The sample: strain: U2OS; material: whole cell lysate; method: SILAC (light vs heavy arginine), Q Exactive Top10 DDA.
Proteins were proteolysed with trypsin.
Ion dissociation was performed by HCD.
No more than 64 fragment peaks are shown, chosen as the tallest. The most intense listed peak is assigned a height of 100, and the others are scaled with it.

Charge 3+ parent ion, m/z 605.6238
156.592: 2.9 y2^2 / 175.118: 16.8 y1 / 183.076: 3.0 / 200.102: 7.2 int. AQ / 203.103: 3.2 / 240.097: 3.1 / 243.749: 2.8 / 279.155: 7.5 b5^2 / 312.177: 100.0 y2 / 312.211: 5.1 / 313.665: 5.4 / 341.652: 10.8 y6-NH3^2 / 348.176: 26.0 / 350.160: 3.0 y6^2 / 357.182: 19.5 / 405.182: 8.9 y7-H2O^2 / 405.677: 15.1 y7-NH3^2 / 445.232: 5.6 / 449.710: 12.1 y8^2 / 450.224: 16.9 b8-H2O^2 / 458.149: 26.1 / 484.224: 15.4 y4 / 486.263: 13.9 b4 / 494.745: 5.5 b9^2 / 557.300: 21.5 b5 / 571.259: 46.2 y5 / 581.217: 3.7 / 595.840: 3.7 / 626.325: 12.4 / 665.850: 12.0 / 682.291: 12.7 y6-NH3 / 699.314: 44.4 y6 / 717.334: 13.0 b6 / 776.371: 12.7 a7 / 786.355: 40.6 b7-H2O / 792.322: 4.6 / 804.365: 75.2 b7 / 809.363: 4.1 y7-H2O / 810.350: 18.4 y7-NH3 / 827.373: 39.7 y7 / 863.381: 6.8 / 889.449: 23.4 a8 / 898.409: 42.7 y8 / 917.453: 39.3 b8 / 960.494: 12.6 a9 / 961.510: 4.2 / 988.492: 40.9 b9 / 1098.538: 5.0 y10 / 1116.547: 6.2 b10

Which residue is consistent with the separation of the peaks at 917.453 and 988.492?
The match is alanine (A): gap 71.039, residue mass 71.037.

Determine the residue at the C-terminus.
Arginine, R.

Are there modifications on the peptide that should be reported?
Yes, modified as follows: carbamidomethylation on C6.

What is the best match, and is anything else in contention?
RISEAC[Carbamidomethyl]SLAQQSGDHR
Match probability: 0.99
Also possible: none found

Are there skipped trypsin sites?
Yes; the enzyme missed 1, after R1.

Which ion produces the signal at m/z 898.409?
m/z 898.409 represents y8, namely the last 8 residues (AQQSGDHR), charge 1+.